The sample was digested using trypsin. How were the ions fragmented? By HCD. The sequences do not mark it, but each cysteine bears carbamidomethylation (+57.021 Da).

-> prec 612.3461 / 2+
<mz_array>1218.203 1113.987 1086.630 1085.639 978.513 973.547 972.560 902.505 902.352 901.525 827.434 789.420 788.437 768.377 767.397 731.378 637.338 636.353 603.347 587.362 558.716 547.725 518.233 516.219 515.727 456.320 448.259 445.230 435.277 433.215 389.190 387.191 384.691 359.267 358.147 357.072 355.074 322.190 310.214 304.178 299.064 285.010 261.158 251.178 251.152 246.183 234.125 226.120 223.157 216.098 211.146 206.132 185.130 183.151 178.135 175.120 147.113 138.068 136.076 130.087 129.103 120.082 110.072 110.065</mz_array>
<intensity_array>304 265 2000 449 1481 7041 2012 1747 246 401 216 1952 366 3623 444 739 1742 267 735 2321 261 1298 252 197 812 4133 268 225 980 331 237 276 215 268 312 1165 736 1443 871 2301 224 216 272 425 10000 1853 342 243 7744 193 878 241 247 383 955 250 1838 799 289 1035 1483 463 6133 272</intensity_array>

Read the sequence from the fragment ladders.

Precursor neutral mass is 1222.678 Da (m/z 612.3461, charge state 2+).

Start at 19.018 (water plus a proton) and follow the y series from the C-terminus:
y1 147.113: +128.095 = K
y2 246.183: +99.070 = V
y3 359.267: +113.084 = L/I
y4 456.320: +97.053 = P
y5 587.362: +131.042 = M
y7 789.420: +202.058 = a mass that would fit A + M, or D + S
y8 902.505: +113.085 = L/I
y9 973.547: +71.042 = A
y10 1086.630: +113.083 = L/I
Subtract the last y ion from the whole peptide (MH+): 137.05 = H

Here is the b series, read from the N-terminus and starting from a proton (1.007):
b2 251.152: +250.145 = a mass that would fit H + L/I
b3 322.190: +71.038 = A
b4 435.277: +113.087 = L/I
b6 637.338: +202.061 = a mass that would fit A + M, or D + S
b7 768.377: +131.039 = M
b9 978.513: +210.136 = a mass that would fit L/I + P
Subtract the last b ion from the whole peptide (MH+, less water): 227.16 = a mass that would fit K + V

What the steps support is HLAL[202.061]MPLVK; they leave the rest open. L stands for leucine or isoleucine, which have the same mass.

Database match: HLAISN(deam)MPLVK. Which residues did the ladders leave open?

202.061 = SN(deam) (calculated 202.059)
Peptide mass: 1222.674 Da (calculated).

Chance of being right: 99%
Fragment matches:
m/z 147.11: y1+ +K
m/z 246.18: y2+ +V
m/z 359.27: y3+ +L
m/z 456.32: y4+ +P
m/z 587.36: y5+ +M
m/z 789.42: y7+ +SN(deam)
m/z 902.51: y8+ +I
m/z 973.55: y9+ +A
m/z 1086.63: y10+ +L
m/z 251.15: b2+ +HL
m/z 322.19: b3+ +A
m/z 435.28: b4+ +I
m/z 637.34: b6+ +SN(deam)
m/z 768.38: b7+ +M
m/z 384.69: b7++
m/z 433.22: b8++ +P
m/z 978.51: b9+ +L
m/z 129.10: y1-H2O+
m/z 130.09: y1-NH3+
m/z 304.18: b3-H2O+
m/z 223.16: a2+
m/z 603.35: precursor-H2O++
m/z 183.15: internal PL-CO
m/z 185.13: internal LA
m/z 211.15: internal PL
m/z 310.21: internal PLV
m/z 387.19: internal AISN(deam)
m/z 110.07: immonium H